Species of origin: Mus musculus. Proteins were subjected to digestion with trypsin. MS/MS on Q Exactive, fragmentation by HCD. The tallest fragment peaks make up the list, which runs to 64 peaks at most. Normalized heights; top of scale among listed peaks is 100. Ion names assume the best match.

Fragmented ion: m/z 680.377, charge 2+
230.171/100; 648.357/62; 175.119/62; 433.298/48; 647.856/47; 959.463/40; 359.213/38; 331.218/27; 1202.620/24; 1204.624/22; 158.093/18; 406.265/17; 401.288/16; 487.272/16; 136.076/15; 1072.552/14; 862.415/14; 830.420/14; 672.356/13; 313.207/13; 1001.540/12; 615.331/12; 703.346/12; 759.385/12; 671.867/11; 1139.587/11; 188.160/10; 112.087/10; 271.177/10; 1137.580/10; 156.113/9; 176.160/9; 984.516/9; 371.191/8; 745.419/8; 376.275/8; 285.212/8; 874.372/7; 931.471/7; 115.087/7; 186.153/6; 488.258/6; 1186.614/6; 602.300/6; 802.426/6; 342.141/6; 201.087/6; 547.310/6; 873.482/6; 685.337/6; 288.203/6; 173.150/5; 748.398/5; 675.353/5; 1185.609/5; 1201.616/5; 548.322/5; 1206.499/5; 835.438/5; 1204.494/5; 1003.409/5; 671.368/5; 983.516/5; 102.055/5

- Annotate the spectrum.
  102.06 [imm E]; 112.09 [imm R-NH3]; 158.09 [y1-NH3]; 175.12 [y1]; 230.17 [whole tag]; 271.18 [y2-NH3]; 288.20 [y2]; 331.22 [a1]; 359.21 [b1]; 401.29 [y3]; 487.27 [b2]; 615.33 [b3]; 671.37 [prec-H2O 2+]; 671.87 [prec-NH3 2+]; 672.36 [b4]; 745.42 [y7]; 759.39 [b5]; 802.43 [a6]; 830.42 [b6]; 873.48 [y8]; 931.47 [a7]; 959.46 [b7]; 984.52 [y9-NH3]; 1001.54 [y9]; 1072.55 [b8]

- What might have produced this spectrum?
    (+229.16)-EQQGSAELLR - confident

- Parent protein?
  MKIAA0225 protein (Nup205, Q6ZQG1), residues 1625 to 1634.

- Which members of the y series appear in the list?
  y1, y2, y3, y7, y8 and y9.

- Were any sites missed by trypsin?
  None were missed.

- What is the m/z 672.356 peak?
  For m/z 672.356, the assignment is b4: the first 4 residues (EQQG), charge 1+.